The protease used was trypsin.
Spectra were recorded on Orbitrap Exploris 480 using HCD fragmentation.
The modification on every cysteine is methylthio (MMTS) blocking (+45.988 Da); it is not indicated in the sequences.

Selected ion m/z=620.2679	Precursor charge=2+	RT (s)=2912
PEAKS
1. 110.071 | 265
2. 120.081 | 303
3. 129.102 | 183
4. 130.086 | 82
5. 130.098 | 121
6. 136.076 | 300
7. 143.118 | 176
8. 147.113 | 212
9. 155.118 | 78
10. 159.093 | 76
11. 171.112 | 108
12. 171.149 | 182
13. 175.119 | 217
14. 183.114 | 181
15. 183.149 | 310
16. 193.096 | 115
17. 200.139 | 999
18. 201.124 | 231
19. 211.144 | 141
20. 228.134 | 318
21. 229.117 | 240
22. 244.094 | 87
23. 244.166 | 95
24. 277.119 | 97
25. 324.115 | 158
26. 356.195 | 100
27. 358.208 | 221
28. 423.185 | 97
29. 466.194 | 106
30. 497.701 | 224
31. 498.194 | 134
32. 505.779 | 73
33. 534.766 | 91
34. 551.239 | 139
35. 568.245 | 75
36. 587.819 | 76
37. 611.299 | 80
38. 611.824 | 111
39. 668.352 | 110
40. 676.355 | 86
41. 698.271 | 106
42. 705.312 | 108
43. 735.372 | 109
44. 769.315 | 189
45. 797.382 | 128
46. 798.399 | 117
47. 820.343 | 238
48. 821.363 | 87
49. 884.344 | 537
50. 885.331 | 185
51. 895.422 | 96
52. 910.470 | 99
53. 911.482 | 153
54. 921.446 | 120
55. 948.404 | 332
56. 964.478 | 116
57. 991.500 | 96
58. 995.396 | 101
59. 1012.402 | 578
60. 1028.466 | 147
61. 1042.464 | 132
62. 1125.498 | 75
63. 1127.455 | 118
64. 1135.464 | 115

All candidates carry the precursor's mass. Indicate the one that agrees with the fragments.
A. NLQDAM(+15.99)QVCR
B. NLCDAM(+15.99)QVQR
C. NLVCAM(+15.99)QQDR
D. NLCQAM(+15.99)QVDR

Candidate A.

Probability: 99%
Peaks accounted for: y1 = 175.119 | a2 = 200.139 | b2 = 228.134 | y2 = 324.115 | b3 = 356.195 | y3 = 423.185 | y8-H2O++ = 497.701 | y8-NH3++ = 498.194 | y4 = 551.239 | y5 = 698.271 | y6 = 769.315 | y7-CH4SO = 820.343 | y7 = 884.344 | y8-CH4SO = 948.404 | y8 = 1012.402 | y9 = 1125.498